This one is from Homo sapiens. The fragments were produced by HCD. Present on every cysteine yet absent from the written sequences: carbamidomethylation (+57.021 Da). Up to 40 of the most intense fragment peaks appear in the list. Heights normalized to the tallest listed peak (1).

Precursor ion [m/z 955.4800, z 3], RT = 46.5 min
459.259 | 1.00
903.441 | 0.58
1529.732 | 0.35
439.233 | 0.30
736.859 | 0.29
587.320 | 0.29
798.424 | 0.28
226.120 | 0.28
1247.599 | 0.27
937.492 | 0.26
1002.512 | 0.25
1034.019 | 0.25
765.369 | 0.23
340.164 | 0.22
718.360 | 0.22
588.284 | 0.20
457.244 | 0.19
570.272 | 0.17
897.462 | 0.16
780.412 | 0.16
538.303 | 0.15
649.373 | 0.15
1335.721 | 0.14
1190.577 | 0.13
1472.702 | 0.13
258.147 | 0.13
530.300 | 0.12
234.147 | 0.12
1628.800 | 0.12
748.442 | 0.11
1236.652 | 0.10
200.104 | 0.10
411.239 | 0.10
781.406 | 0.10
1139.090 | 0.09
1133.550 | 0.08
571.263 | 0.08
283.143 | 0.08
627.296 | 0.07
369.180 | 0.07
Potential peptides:
* AQTGVMPLPQNVVGPQGGMVGQMGAPQSK (confidence 0.99)
PTMs: none | Calculated mass: 2863.4143 Da | Explained intensity: 89% | Protein match: Stromal membrane-associated protein 1 (SMAP1, Q8IYB5) | Location: 380-408 | Taxon: Homo sapiens | Measured neutral mass: 2863.418 Da | Order not shown by the fragments: A1-Q2, T3-V5, P7-L8, P9-V12, P15-Q16, G21-Q22, P26-Q27, S28-K29
Matched peaks:
234.147 → y2
459.259 → y4
530.300 → y5
587.320 → y6
718.360 → y7
903.441 → y9
1002.512 → y10
1133.550 → y11
1190.577 → y12
1247.599 → y13
1472.702 → y15
736.859 → y15^2
1529.732 → y16
765.369 → y16^2
1628.800 → y17
1034.019 → y21^2
1139.090 → y23^2
200.104 → b2
457.244 → b5
588.284 → b6
798.424 → b8
1236.652 → b12
1335.721 → b13
283.143 → b3-18
340.164 → b4-18
439.233 → b5-18
570.272 → b6-18
571.263 → b6-17
780.412 → b8-18
226.120 → PQ internal
258.147 → TGV internal
538.303 → PQNVV internal
649.373 → PLPQNV internal